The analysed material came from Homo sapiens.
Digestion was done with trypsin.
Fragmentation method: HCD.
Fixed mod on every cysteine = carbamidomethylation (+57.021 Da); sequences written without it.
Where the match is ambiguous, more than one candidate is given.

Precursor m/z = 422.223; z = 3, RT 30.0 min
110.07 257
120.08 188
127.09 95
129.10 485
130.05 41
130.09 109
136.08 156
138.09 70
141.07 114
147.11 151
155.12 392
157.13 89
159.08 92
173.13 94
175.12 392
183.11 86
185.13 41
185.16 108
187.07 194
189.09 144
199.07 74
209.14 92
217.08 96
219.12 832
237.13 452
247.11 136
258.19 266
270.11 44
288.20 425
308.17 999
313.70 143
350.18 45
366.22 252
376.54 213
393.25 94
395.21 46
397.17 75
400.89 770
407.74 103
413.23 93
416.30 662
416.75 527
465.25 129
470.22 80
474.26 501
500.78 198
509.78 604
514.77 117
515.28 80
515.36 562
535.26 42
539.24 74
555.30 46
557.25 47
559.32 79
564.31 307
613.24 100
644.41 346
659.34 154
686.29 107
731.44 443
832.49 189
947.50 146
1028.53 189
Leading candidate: M(ox)VADTSEVKLR, probability 99%
Modified residues: oxidation on M1 | Share of listed intensity explained: 59% | Bond coverage: 10 of 10 | Protein match: Putative nucleotidyltransferase MAB21L1 (MAB21L1, Q13394) | Position in protein: 151-161 | Species: Homo sapiens
Ion assignments:
159.08,int. AD-28
175.12,y1
183.11,b2-64
187.07,int. AD
189.09,int. TS
199.07,int. DT-18
217.08,int. DT
219.12,a2
247.11,b2
258.19,y4^2
288.20,y2
313.70,y5-18^2
366.22,y6^2
400.89,parent-64^3
407.74,y7-18^2
416.30,y3
416.75,y7^2
465.25,y8-18^2
470.22,b5-64
474.26,y8^2
500.78,y9-18^2
509.78,y9^2
515.36,y4
557.25,b6-64
559.32,y10^2
644.41,y5
686.29,b7-64
731.44,y6
832.49,y7